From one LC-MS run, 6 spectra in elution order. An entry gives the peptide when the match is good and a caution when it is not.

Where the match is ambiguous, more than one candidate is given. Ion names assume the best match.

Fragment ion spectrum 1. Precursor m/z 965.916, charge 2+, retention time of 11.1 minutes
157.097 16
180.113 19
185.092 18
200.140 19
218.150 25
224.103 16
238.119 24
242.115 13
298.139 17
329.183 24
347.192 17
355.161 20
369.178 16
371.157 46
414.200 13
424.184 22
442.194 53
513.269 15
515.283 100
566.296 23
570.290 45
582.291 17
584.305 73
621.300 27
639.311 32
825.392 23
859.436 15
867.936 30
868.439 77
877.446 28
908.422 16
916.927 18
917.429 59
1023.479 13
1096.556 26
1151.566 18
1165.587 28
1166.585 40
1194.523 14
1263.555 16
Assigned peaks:
218.150,y2
347.192,y3
515.283,y5
185.092,b2
242.115,b3
371.157,b4
442.194,b5
570.290,b6
200.140,y2-H2O
329.183,y3-H2O
584.305,y6-H3PO4
1096.556,y11-H3PO4
1263.555,y12-H3PO4
224.103,b3-H2O
424.184,b5-H2O
639.311,b7-H3PO4
1023.479,b11-H3PO4
1151.566,b12-H3PO4
157.097,a2
414.200,a5
916.927,p-H3PO4++
298.139,internal PAE
355.161,internal PGEA
369.178,internal PAEA
513.269,internal PSEAK
Potential peptides:
* SPGEAKS[Phospho]PSEAKS[Phospho]PAEAK (very high)
Formula: C74H125N21O35P2 | Protein: Neurofilament heavy polypeptide (Nefh, P19246) | Protein's organism: Mus musculus

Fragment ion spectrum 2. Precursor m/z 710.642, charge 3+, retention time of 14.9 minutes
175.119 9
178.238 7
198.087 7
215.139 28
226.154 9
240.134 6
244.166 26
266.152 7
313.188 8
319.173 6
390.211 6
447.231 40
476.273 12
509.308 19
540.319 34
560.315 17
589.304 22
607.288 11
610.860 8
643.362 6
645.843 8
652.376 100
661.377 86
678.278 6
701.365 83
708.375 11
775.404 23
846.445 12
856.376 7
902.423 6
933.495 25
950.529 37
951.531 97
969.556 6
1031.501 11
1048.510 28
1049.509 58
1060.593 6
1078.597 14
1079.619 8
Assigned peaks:
175.119,y1
319.173,y3
390.211,y4
447.231,y5
560.315,y6
775.404,y8
846.445,y9
Potential peptides:
* SSS[Phospho]PDKNEGSQSANTIGAGSR (very low)
* S[Phospho]SSPDKNEGSQSANTIGAGSR (very low)
* SSSPDKNEGSQS[Phospho]ANTIGAGSR (very low)
* SSSPDKNEGS[Phospho]QSANTIGAGSR (very low)
The peaks do not settle the modification site.

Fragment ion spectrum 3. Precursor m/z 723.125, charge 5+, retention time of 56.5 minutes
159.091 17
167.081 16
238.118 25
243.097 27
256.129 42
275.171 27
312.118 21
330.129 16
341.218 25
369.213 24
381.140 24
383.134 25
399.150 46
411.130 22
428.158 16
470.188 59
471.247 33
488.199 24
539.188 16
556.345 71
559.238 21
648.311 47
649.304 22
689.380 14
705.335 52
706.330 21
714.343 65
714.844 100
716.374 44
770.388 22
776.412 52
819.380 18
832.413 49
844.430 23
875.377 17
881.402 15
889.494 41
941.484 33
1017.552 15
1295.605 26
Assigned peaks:
275.171,y3
556.345,y6
716.374,y7
844.430,y9
941.484,y10
471.247,y10++
881.402,y20++
243.097,b2
330.129,b3
488.199,b5
559.238,b6
875.377,b9
770.388,y8-NH3
1295.605,y16-H3PO4
648.311,y16-H3PO4++
832.413,y20-H3PO4++
312.118,b3-H2O
399.150,b4-H2O
470.188,b5-H2O
238.118,internal PSA-H2O
256.129,internal PSA
369.213,internal PSAL
Potential peptides:
* [Acetyl]-AESSAATQSPSVSSSSSGAEPSALGGGGGS[Phospho]PGAC[Carbamidomethyl]PALGAK (high)
Formula: C142H232N43O63PS | Protein: Reticulon-3 (Rtn3, Q9ES97) | Protein's organism: Mus musculus

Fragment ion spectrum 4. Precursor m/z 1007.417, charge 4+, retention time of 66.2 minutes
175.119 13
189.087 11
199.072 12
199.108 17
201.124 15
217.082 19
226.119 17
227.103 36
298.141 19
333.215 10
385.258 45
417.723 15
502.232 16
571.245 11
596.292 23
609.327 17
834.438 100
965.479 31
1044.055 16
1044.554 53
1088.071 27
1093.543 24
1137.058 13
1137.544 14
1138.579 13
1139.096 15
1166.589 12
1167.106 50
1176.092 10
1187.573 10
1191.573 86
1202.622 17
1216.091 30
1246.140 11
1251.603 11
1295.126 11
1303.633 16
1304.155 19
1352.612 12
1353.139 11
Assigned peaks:
333.215,y3
609.327,y5
834.438,y7
417.723,y7++
965.479,y8
1191.573,y10
596.292,y10++
199.108,b4-NH3++
201.124,a2
502.232,internal PQFE
Potential peptides:
* DLKGPS[Phospho]SQEDESGGLEDS[Phospho]PDRGAC[Carbamidomethyl]STPEMPQFESVK (very low)
* DLKGPSS[Phospho]QEDESGGLEDS[Phospho]PDRGAC[Carbamidomethyl]STPEMPQFESVK (very low)
* DLKGPSSQEDESGGLEDS[Phospho]PDRGAC[Carbamidomethyl]ST[Phospho]PEMPQFESVK (very low)
* DLKGPS[Phospho]SQEDESGGLEDSPDRGAC[Carbamidomethyl]ST[Phospho]PEMPQFESVK (very low)
The peaks do not settle the modification site.

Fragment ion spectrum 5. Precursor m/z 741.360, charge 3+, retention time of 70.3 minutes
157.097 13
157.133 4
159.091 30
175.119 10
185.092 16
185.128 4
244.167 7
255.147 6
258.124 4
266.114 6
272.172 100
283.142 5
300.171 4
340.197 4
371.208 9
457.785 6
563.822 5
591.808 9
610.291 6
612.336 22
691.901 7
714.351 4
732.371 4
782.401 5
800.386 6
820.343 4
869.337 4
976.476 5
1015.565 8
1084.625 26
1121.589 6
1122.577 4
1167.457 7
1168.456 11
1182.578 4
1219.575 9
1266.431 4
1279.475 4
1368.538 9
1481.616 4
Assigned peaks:
244.167,y2
612.336,y6
1219.575,y11
610.291,y11++
185.092,b2
782.401,y8-H3PO4
1121.589,y11-H3PO4
157.097,a2
340.197,internal PNK
732.371,internal PTFSWL
159.091,imm. W
Potential peptides:
* SPSPTFSWLPNKTS[Phospho]PPSSPK (moderate)
* SPSPTFSWLPNKT[Phospho]SPPSSPK (very low)
The peaks do not settle the modification site.
Protein: Choline-phosphate cytidylyltransferase B (Pcyt1b, Q811Q9) | Protein's organism: Mus musculus

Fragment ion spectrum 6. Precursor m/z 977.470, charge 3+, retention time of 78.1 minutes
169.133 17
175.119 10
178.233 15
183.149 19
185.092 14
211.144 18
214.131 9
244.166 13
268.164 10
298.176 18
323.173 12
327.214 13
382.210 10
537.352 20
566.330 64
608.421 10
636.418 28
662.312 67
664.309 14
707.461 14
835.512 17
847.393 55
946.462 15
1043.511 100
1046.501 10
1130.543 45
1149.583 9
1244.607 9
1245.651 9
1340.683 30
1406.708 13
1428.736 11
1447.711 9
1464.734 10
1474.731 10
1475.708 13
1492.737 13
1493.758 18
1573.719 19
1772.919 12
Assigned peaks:
175.119,y1
662.312,y6
847.393,y8
946.462,y9
1043.511,y10
1130.543,y11
1340.683,y13
214.131,b2
327.214,b3
537.352,b5
636.418,b6
707.461,b7
835.512,b8
1492.737,b14-H3PO4
608.421,a6
183.149,internal IP-CO
185.092,internal SP
211.144,internal IP
298.176,internal PLS
382.210,internal PVGQ
Potential peptides:
* GRIPIVAQNSEEES[Phospho]PLSPVGQPMGMAR (moderate)
* GRIPIVAQNS[Phospho]EEESPLSPVGQPMGMAR (very low)
The peaks do not settle the modification site.
Protein: Protein piccolo (Pclo, Q9QYX7) | Protein's organism: Mus musculus

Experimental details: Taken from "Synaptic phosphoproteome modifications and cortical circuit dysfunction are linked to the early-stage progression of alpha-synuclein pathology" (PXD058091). Taxonomy: Mus musculus. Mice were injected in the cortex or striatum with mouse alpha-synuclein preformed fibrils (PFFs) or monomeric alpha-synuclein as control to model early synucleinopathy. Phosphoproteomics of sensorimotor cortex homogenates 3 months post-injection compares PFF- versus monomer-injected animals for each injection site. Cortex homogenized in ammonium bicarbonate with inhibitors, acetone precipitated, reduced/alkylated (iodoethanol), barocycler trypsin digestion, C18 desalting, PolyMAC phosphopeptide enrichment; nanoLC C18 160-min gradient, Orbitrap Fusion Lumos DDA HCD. Experimental condition: strain: C57; material: sensorimotor cortex homogenate; treatment: monomeric alpha-synuclein (control); time: 3 months post-injection; extract: phosphopeptide enrichment (PolyMAC). The protease here was trypsin. Which instrument and fragmentation? Orbitrap Fusion Lumos and HCD.